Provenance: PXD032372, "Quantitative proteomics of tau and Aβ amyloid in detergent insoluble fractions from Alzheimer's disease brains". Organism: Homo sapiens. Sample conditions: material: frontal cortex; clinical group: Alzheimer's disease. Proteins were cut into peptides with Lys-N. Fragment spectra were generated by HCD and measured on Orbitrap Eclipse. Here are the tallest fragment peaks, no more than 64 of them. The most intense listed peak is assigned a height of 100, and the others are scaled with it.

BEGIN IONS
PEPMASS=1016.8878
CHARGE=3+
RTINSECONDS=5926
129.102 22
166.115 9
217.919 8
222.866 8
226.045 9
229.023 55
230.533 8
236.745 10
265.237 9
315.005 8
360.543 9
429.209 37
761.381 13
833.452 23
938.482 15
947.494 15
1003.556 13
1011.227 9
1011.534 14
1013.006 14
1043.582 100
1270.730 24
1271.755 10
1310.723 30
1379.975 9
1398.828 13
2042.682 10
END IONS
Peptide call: KANDPSLQEVNLNNIKNIPIPTLREFA
Confidence: 60%
Other possibilities: none of these [40%]
Neutral mass: 3047.642 Da
Assignments: y_9 at 1043.582; b_4 at 429.209; y_23^2+ at 1310.723; y_11 at 1270.730; y_7 at 833.452; b_17-17^2+ at 938.482; y_12 at 1398.828; b_18^2+ at 1003.556; prec-17^3+ at 1011.227